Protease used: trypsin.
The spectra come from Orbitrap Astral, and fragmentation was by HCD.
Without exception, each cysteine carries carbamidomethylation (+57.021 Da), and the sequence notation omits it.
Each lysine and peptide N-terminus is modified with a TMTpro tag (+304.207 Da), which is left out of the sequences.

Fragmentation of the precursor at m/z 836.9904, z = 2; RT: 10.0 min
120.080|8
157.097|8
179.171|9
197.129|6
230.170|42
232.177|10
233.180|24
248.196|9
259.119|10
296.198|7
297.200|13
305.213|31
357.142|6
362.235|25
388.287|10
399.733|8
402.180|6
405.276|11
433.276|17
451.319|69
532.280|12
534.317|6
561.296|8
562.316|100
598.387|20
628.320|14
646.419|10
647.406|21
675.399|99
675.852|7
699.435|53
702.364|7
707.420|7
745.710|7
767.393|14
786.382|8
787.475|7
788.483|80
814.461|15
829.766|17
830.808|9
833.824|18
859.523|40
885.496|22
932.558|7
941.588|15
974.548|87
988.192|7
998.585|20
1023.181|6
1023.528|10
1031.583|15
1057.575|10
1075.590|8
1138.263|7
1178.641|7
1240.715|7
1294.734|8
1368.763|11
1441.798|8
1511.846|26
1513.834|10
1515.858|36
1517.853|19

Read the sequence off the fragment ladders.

Converting the precursor at m/z 836.9904 (2+) to neutral mass gives 1671.966 Da.

y series, C-terminal end first, starting from the mass of water plus a proton (19.018):
y1 451.319: +432.301 = K(+304.21)
y2 598.387: +147.068 = F
y3 699.435: +101.048 = T
y4 814.461: +115.026 = D
y5 885.496: +71.035 = A
y6 998.585: +113.089 = L/I
y8 1240.715: +242.130 = a gap that fits E + L/I (order open)
Last y ion to MH+: 432.26 = a gap that fits Q, or A + G, after taking off the terminal +304.21 (order open)

b-ion series, N-terminus onward, starting at 1.007 (a proton):
b1 362.235: +361.228 = G with the terminal +304.21
b2 433.276: +71.041 = A
b3 562.316: +129.040 = E
b4 675.399: +113.083 = L/I
b5 788.483: +113.084 = L/I
b6 859.523: +71.040 = A
b7 974.548: +115.025 = D
b8 1075.590: +101.042 = T
From the final b ion to the full peptide (MH+, water subtracted): 579.37 = a gap that fits F + K(+304.21) (order open)

The match is the peptide GAEILADTFK. Its calculated mass is 1671.969 Da. These steps cannot tell L from I.

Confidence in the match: 0.99
Identified fragments:
- 120.080: imm F
- 305.213: intact tag
- 362.235: b1
- 405.276: a2
- 433.276: b2
- 451.319: y1
- 534.317: a3
- 562.316: b3
- 598.387: y2
- 647.406: a4
- 675.399: b4
- 699.435: y3
- 788.483: b5
- 814.461: y4
- 859.523: b6
- 885.496: y5
- 974.548: b7
- 998.585: y6
- 1057.575: b8-H2O
- 1075.590: b8
- 1240.715: y8
- 1294.734: y9-NH3